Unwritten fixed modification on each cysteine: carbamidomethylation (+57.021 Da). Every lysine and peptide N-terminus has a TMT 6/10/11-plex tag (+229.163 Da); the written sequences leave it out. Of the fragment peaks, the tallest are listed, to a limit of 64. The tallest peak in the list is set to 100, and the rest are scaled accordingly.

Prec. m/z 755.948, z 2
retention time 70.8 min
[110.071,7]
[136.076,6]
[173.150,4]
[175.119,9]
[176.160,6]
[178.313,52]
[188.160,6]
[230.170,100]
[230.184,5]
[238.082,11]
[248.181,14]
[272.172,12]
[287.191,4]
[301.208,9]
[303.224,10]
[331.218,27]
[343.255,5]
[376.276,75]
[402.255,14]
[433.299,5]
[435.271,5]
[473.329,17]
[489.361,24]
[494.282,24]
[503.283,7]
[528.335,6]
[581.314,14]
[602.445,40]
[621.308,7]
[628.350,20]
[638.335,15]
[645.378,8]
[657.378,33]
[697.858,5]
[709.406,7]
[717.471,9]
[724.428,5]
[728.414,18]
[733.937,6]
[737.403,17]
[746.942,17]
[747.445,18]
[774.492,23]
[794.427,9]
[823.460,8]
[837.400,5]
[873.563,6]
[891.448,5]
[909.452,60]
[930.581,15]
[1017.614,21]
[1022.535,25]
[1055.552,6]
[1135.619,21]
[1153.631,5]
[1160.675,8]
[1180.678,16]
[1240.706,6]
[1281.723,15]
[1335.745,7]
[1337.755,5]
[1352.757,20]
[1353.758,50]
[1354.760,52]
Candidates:
* TYSGVGDLIK, 99%
Calculated mass: 1509.8808 Da | Bond coverage: 9 of 9 | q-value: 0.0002 | Protein: Protein DMP2 (DMP2, Q9LVF1) | Residues: 12-21 | Neutral mass: 1509.881 Da | Stretches of unproven order: none
Explained peaks:
[110.071,7] none
[136.076,6] immonium Y
[173.150,4] none
[175.119,9] none
[176.160,6] none
[178.313,52] none
[188.160,6] none
[230.170,100] whole tag
[230.184,5] none
[238.082,11] none
[248.181,14] none
[272.172,12] none
[287.191,4] none
[301.208,9] none
[303.224,10] a1
[331.218,27] b1
[343.255,5] none
[376.276,75] y1
[402.255,14] none
[433.299,5] none
[435.271,5] none
[473.329,17] none
[489.361,24] y2
[494.282,24] b2
[503.283,7] none
[528.335,6] none
[581.314,14] b3
[602.445,40] y3
[621.308,7] none
[628.350,20] none
[638.335,15] b4
[645.378,8] none
[657.378,33] none
[697.858,5] none
[709.406,7] a5
[717.471,9] y4
[724.428,5] none
[728.414,18] none
[733.937,6] none
[737.403,17] b5
[746.942,17] prec-H2O++
[747.445,18] prec-H2O++ isotope
[774.492,23] y5
[794.427,9] b6
[823.460,8] none
[837.400,5] none
[873.563,6] y6
[891.448,5] b7-H2O
[909.452,60] b7
[930.581,15] y7
[1017.614,21] y8
[1022.535,25] b8
[1055.552,6] none
[1135.619,21] b9
[1153.631,5] none
[1160.675,8] none
[1180.678,16] y9
[1240.706,6] none
[1281.723,15] none
[1335.745,7] none
[1337.755,5] none
[1352.757,20] none
[1353.758,50] none
[1354.760,52] none

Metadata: Sampled organism(s): Arabidopsis thaliana. The sample: strain: Col-4; material: seedlings; genotype: wild type; medium: half-strength Murashige and Skoog, 1% sucrose, agar; fraction: 5. Enzyme used for proteolysis: trypsin. For these measurements the instrument was Orbitrap Fusion Lumos and fragmentation was done by HCD.